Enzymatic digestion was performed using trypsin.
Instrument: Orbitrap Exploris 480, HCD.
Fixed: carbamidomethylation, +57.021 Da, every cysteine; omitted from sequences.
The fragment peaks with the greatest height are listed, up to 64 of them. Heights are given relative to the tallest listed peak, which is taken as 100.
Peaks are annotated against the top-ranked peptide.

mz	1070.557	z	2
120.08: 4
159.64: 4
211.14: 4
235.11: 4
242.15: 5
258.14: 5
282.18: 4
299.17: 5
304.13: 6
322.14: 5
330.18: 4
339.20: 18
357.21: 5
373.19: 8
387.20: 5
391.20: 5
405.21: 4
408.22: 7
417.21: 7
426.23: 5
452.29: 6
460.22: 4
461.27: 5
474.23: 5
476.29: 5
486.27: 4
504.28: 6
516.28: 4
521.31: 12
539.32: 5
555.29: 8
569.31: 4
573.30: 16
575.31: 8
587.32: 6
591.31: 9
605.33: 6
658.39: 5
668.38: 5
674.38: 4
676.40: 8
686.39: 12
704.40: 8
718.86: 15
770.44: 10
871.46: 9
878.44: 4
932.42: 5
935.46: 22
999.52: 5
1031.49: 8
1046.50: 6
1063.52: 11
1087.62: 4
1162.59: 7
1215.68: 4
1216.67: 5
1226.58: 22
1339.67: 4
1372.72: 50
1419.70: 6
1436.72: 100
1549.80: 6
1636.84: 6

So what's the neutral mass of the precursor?
2139.099 Da, calculated as (m/z − 1.00728) × 2.

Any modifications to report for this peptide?
Yes, it bears oxidation on M14.

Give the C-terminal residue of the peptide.
Lysine (K).

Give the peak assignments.
120.08 imm(F), 211.14 internal LP, 235.11 internal SF, 258.14 internal GLS, 304.13 internal SFS-H2O, 322.14 internal SFS, 339.20 b4-H2O, 357.21 b4, 405.21 internal IYQ, 461.27 y4, 476.29 a5, 486.27 b5-H2O, 504.28 b5, 573.30 b6-H2O, 575.31 y5, 591.31 b6, 674.38 y6, 676.40 a7, 686.39 b7-H2O, 704.40 b7, 718.86 y13²⁺, 871.46 y9-CH4SO, 878.44 y8, 935.46 y9, 999.52 y10-CH4SO, 1046.50 y10-NH3, 1063.52 y10, 1162.59 y11-CH4SO, 1226.58 y11, 1339.67 y12, 1372.72 y13-CH4SO, 1419.70 y13-NH3, 1436.72 y13, 1549.80 y14, 1636.84 y15

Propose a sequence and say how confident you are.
{"VGLSFSLPIYQGGM[Oxidation]VNSQVK": "high, 99%"}

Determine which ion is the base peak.
m/z 1436.72 = y13; the last 13 residues (PIYQGGMVNSQVK), charge 1+.

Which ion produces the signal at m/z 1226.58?
Peak at m/z 1226.58, assigned y11: the last 11 residues (YQGGMVNSQVK), charge 1+.